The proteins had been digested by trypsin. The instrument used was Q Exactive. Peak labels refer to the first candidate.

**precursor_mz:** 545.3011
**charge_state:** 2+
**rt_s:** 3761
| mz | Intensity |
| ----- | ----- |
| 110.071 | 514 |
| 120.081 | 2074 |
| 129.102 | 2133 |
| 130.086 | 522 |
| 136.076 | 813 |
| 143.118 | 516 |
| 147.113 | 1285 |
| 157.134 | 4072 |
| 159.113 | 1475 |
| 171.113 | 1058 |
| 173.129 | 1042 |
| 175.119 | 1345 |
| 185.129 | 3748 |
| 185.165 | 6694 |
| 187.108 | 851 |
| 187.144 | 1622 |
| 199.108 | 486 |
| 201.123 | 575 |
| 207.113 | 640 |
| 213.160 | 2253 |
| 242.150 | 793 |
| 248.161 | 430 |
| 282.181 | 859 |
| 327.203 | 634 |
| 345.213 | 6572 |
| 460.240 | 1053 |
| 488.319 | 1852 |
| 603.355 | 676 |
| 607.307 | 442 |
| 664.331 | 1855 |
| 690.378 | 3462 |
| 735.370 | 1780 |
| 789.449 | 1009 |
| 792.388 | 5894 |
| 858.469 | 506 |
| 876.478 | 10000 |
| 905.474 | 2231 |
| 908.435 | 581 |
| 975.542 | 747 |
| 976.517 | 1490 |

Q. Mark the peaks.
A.
ion	m/z
F immonium	120.081
y1-H2O	129.102
y1-NH3	130.086
internal LG-CO	143.118
y1	147.113
a2	157.134
internal LG	171.113
b2	185.129
internal PT	199.108
internal ALG	242.150
y2	248.161
y3-H2O	327.203
y3	345.213
y4	460.240
y5	607.307
y6	664.331
y7	735.370
y8	792.388
y9	905.474
y10	976.517

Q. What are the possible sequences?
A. {"LALGAGFDPTK": "99%"}

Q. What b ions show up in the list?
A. b2.

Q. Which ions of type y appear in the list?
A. y1, y2, y3, y4, y5, y6, y7, y8, y9 and y10.

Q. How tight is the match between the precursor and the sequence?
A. We calculate m/z 545.3006, so the error is +1.0 ppm.